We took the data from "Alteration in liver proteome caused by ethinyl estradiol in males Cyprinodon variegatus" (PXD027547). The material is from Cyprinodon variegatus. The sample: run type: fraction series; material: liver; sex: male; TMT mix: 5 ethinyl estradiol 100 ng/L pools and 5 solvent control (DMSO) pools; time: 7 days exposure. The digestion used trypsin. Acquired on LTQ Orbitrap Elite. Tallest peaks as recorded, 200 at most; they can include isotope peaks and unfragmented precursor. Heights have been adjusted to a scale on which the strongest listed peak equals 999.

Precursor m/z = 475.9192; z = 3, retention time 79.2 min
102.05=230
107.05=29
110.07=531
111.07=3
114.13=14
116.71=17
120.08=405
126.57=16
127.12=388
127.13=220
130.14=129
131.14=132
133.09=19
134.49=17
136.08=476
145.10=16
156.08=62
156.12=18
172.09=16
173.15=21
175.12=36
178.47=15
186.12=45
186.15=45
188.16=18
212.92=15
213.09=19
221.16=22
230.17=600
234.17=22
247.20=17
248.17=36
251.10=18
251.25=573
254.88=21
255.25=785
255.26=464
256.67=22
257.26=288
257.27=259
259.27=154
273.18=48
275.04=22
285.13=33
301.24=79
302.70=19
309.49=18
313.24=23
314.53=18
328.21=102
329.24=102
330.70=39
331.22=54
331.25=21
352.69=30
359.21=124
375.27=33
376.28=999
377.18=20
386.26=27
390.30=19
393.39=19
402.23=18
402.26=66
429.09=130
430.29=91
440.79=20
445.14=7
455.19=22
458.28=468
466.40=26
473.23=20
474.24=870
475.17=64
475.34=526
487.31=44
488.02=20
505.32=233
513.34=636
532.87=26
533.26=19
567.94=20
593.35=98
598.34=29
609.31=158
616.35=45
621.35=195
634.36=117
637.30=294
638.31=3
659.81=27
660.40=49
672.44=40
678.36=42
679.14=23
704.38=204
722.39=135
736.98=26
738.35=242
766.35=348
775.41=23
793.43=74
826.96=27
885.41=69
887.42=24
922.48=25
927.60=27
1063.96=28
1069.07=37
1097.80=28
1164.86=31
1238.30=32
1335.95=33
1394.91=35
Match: [TMT6plex]-EDYEFHK[TMT6plex] (prob. 0.95)
Theoretical neutral mass: 1424.7342 Da | Precursor error: +1.1 ppm | Matched intensity: 50% | Order taken from the database: none
Annotation: 102.05 -> imm(E); 110.07 -> imm(H); 111.07 -> imm(H) isotope; 120.08 -> imm(F); 127.12 -> reporter; 127.13 -> reporter; 130.14 -> reporter; 131.14 -> reporter; 136.08 -> imm(Y); 230.17 -> cleaved tag; 285.13 -> internal FH; 330.70 -> y3^2+; 331.22 -> a1; 359.21 -> b1; 376.28 -> y1; 474.24 -> b2; 513.34 -> y2; 609.31 -> a3; 637.30 -> b3; 638.31 -> b3 isotope; 660.40 -> y3; 738.35 -> a4; 766.35 -> b4
Likely also present: [TMT6plex]-VEYTAEEK[TMT6plex], charge 3, m/z 476.27; its peaks: 458.28 -> b2; 505.32 -> y2; 621.35 -> b3; 634.36 -> y3; 722.39 -> b4; 793.43 -> b5; 922.48 -> b6